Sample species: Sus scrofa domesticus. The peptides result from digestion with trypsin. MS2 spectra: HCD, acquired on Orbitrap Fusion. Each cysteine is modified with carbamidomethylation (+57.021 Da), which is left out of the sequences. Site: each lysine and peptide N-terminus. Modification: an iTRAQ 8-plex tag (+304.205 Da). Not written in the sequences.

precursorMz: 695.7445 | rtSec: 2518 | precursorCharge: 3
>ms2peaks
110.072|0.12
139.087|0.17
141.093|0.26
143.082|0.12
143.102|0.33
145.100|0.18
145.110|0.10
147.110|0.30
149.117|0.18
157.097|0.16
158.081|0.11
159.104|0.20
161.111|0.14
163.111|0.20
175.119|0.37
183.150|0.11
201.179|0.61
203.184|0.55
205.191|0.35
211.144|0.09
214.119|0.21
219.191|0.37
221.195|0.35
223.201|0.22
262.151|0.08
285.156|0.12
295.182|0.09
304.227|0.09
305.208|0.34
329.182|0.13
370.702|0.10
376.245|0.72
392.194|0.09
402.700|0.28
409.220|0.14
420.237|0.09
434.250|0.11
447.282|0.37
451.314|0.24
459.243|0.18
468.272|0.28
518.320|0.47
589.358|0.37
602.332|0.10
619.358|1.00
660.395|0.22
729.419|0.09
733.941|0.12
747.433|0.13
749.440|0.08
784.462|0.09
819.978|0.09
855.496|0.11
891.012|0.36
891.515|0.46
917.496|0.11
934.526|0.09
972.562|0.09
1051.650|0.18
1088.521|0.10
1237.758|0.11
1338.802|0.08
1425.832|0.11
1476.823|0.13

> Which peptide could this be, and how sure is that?
1. AAAAASTSVKPIFSR (99%)

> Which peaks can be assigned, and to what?
y1 at 175.119; internal AAA at 214.119; y2 at 262.151; internal AAAA at 285.156; b1 at 376.245; y3-NH3 at 392.194; y3 at 409.220; b2 at 447.282; b3 at 518.320; b4 at 589.358; y5-NH3 at 602.332; y5 at 619.358; b5 at 660.395; b6-H2O at 729.419; b10^2 at 733.941; b6 at 747.433; y12^2 at 784.462; y13^2 at 819.978; y14^2 at 855.496; b8-H2O at 917.496; y6 at 1051.650; y8 at 1237.758; y9 at 1338.802; y10 at 1425.832

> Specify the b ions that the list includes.
b1, b2, b3, b4, b5, b6 and b10.